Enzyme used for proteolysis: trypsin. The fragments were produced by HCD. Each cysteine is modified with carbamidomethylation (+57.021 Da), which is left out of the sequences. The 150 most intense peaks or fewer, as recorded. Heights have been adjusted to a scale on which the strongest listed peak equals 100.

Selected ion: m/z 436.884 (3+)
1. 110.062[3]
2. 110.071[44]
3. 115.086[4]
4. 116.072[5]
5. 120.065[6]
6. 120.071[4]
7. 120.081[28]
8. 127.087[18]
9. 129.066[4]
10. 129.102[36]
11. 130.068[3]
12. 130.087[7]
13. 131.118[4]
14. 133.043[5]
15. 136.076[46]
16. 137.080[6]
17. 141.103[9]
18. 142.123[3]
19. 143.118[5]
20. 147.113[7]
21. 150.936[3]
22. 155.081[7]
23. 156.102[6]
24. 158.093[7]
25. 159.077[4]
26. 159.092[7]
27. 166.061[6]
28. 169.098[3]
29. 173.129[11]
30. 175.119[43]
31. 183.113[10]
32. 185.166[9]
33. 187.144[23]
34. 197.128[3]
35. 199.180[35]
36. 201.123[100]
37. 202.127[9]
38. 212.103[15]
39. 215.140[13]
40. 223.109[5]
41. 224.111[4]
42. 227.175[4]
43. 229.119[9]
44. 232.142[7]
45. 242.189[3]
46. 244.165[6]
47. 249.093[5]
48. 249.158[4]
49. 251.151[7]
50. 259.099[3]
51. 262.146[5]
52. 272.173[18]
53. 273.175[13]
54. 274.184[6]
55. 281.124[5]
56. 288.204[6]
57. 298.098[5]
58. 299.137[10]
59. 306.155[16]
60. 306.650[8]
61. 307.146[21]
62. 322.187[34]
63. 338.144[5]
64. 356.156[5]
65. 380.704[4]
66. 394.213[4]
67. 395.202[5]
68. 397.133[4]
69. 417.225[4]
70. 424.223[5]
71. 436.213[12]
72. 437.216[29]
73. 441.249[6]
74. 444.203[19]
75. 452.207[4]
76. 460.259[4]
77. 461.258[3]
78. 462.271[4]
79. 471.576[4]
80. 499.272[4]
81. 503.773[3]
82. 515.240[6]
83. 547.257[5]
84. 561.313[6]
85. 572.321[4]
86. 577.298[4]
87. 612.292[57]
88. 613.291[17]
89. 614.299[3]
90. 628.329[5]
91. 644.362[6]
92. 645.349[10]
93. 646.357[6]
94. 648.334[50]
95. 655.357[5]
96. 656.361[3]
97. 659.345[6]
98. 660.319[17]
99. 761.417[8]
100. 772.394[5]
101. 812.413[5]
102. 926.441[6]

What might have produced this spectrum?
DLGPNSIPAHCK, confident, 99%

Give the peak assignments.
110.071 -> imm. H, 129.102 -> y1-18, 130.087 -> y1-17, 133.043 -> imm. C(cam), 147.113 -> y1, 201.123 -> a2, 202.127 -> a2 M+1, 229.119 -> b2, 281.124 -> internal-PNS-18, 299.137 -> internal-PNS, 306.155 -> internal-PAH, 306.650 -> y5^2, 307.146 -> y2, 356.156 -> internal-GPNS, 444.203 -> y3, 515.240 -> y4, 612.292 -> y5, 613.291 -> y5 M+1, 614.299 -> y5 M+2, 812.413 -> y7

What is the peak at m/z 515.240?
The ion observed at m/z 515.240 is y4. It represents the last 4 residues (AHCK), charge 1+.

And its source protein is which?
Protocadherin-18 (PCDH18, Q9HCL0), residues 328 to 339; the same sequence is also encoded elsewhere (other genes: 1).